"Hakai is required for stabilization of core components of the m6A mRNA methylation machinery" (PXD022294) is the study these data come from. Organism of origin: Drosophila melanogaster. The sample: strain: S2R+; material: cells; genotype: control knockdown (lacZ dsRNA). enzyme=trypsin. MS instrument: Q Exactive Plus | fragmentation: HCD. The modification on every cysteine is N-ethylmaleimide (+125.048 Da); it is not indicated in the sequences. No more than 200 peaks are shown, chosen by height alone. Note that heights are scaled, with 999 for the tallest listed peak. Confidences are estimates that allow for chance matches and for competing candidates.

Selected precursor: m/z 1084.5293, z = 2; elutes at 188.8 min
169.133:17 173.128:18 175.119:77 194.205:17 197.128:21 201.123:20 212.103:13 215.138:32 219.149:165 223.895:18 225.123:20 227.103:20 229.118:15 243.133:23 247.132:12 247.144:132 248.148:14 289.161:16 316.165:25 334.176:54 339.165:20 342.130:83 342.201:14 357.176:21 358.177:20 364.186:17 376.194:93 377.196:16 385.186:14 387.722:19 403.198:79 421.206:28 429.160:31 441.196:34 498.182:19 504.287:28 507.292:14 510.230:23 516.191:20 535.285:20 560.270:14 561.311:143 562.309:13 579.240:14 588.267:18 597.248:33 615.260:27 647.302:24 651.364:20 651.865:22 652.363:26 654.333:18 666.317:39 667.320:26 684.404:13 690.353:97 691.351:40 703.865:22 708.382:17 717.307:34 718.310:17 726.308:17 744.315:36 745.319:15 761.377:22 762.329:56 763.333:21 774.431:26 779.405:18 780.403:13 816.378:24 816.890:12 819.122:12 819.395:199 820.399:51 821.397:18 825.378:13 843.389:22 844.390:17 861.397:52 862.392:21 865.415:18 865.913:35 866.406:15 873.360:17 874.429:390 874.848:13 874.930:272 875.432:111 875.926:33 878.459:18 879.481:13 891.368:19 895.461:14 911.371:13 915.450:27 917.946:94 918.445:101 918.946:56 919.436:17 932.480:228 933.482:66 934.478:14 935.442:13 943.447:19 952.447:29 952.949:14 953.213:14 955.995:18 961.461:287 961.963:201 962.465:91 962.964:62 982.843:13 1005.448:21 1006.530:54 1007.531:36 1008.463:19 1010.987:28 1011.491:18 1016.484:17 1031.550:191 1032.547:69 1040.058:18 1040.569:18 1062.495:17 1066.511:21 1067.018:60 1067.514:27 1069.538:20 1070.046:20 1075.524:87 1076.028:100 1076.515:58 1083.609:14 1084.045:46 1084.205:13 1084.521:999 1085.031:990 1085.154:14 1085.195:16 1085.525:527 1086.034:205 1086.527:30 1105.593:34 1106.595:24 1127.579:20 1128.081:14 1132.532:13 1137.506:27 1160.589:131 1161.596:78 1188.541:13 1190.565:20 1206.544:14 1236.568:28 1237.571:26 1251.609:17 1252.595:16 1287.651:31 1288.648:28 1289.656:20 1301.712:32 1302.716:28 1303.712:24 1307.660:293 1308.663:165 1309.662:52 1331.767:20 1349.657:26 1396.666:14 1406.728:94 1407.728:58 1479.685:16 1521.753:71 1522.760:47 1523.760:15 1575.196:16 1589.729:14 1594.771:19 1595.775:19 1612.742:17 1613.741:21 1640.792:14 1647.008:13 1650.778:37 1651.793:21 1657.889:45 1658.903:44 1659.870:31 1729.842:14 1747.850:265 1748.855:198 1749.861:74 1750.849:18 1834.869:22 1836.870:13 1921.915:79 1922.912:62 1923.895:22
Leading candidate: FVSSPEDVFEVIEEGKSNR (prob. 99%)
Elemental formula: C95H146N24O34
Theoretical neutral mass: 2167.0433 Da
Cleavages seen: 17 of 18
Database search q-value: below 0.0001
Residues whose order the peaks leave open: P5-E6
Ion assignments:
y1	175.119
y2	289.161
y3	376.194
y4	504.287
y5	561.311
y6	690.353
y7	819.395
y8	932.480
y9	1031.550
y10	1160.589
y11	1307.660
y11^2	654.333
y12	1406.728
y12^2	703.865
y13	1521.753
y13^2	761.377
y15	1747.850
y15^2	874.429
y16	1834.869
y16^2	917.946
y17	1921.915
y17^2	961.461
y18^2	1010.987
b2	247.144
b3	334.176
b4	421.206
b6	647.302
b7	762.329
b8	861.397
b9	1008.463
b10	1137.506
b11	1236.568
b12	1349.657
y8-NH3	915.450
y14-H2O^2	816.890
y15-H2O	1729.842
y15-H2O^2	865.415
y15-NH3^2	865.913
y17-H2O^2	952.447
b3-H2O	316.165
b4-H2O	403.198
b7-H2O	744.315
b8-H2O	843.389
b14-H2O	1589.729
a2	219.149
precursor-H2O^2	1075.524
precursor^2	1084.521
int EV-CO	201.123
int IE-CO	215.138
int IE-H2O	225.123
int PE	227.103
int EV	229.118
int IE	243.133
int PED	342.130
int EVI	342.201
int SPED	429.160
int PEDV	441.196
int PEDVF	588.267
int PEDVFE	717.307
b2 iso1	248.148
y3 iso1	377.196
y5 iso1	562.309
y6 iso1	691.351
int PEDVFE iso1	718.310
b7-H2O iso1	745.319
b7 iso1	763.333
y7 iso1	820.399
y7 iso2	821.397
b8-H2O iso1	844.390
y15^2 iso1	874.930
y15^2 iso2	875.432
y15^2 iso3	875.926
y16^2 iso1	918.445
y16^2 iso2	918.946
y8 iso1	933.482
y8 iso2	934.478
y17-H2O^2 iso1	952.949
y17^2 iso1	961.963
y17^2 iso2	962.465
y17^2 iso3	962.964
y18^2 iso1	1011.491
y9 iso1	1032.547
precursor-H2O^2 iso1	1076.028
precursor^2 iso1	1085.031
precursor^2 iso2	1085.525
precursor^2 iso3	1086.034
y10 iso1	1161.596
b11 iso1	1237.571
y11 iso1	1308.663
y11 iso2	1309.662
y12 iso1	1407.728
y13 iso1	1522.760
y13 iso2	1523.760
y15 iso1	1748.855
y15 iso2	1749.861
y17 iso1	1922.912